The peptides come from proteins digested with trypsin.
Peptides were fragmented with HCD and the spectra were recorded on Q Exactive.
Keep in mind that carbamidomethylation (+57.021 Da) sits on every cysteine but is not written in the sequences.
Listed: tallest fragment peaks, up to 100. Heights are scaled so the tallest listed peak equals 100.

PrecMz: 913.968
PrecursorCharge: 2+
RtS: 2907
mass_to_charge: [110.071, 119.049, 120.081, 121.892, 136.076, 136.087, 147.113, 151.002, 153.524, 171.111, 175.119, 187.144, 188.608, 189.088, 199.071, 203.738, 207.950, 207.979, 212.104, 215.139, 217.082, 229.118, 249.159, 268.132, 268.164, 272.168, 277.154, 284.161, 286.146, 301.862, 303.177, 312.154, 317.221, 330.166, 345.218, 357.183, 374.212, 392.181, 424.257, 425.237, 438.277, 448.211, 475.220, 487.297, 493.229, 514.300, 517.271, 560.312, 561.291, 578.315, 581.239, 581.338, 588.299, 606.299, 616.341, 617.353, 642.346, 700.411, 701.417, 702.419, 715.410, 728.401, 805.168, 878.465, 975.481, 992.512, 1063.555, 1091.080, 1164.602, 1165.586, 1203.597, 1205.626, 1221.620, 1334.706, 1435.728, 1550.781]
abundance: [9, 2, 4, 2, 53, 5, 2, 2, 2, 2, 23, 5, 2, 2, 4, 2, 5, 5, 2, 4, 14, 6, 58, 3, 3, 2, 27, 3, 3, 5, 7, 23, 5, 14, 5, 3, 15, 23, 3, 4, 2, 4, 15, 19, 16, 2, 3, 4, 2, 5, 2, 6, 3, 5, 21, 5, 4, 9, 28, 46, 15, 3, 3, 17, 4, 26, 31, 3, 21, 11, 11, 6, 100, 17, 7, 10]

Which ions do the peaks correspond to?
y1 +R = 175.119; y2 +Q = 303.177; y3 +A = 374.212; y4 +L = 487.297; y5 +E = 616.341; y6 +V = 715.410; y7 +Y = 878.465; y8 +N = 992.512; y9 +A = 1063.555; y10 +T = 1164.602; y11 +G = 1221.620; y12 +L = 1334.706; y14 +DT = 1550.781; b2 +YL = 277.154; b3 +D = 392.181; b4 +T = 493.229; y8-NH3 = 975.481; b4-H2O = 475.220; b5-H2O = 588.299; a2 = 249.159; internal-LG = 171.111; internal-TL-CO = 187.144; internal-DT-CO = 189.088; internal-DT-H2O = 199.071; internal-TL = 215.139; internal-DT = 217.082; internal-LD = 229.118; internal-LDT-H2O = 312.154; internal-LDT = 330.166; imm. Y = 136.076

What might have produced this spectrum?
YLDTLGTANYVELAQR, 0.99